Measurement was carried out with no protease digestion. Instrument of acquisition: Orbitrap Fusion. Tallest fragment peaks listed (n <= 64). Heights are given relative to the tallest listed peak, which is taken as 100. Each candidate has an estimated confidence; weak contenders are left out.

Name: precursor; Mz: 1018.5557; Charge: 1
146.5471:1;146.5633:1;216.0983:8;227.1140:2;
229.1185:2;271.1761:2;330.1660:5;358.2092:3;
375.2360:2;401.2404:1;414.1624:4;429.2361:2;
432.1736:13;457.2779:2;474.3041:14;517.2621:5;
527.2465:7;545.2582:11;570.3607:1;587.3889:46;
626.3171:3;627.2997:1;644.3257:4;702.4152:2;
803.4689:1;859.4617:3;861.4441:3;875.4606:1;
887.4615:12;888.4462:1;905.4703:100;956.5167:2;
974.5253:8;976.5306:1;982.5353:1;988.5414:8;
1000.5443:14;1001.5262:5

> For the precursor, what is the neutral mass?
With 1.00728 as the proton mass, (m/z − 1.00728) × 1 = 1017.548 Da.

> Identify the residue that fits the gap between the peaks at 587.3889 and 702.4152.
The step is 115.0263; aspartate (D) has residue mass 115.0269 and matches it.

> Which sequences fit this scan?
SQTDLVSRL
Certainty: 0.99
Other contenders: none

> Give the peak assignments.
216.10 b2+; 229.12 int(DL); 330.17 int(TDL); 375.24 y3+; 414.16 b4-H2O+; 429.24 int(TDLV); 432.17 b4+; 457.28 y4-NH3+; 474.30 y4+; 517.26 a5+; 527.25 b5-H2O+; 545.26 b5+; 570.36 y5-NH3+; 587.39 y5+; 626.32 b6-H2O+; 627.30 b6-NH3+; 644.33 b6+; 702.42 y6+; 803.47 y7+; 859.46 a8+; 887.46 b8+; 1000.54 prec-H2O+; 1001.53 prec-NH3+

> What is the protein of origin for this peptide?
Tumor protein p53-inducible protein 11 (TP53I11, O14683), residues 14 to 22.

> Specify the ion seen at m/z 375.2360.
m/z 375.2360 = y3+; the last 3 residues (SRL), charge 1+.

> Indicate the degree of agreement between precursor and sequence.
Calculation gives m/z 1018.5527, hence an error of +2.9 ppm.

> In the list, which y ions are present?
y3, y4, y5, y6 and y7.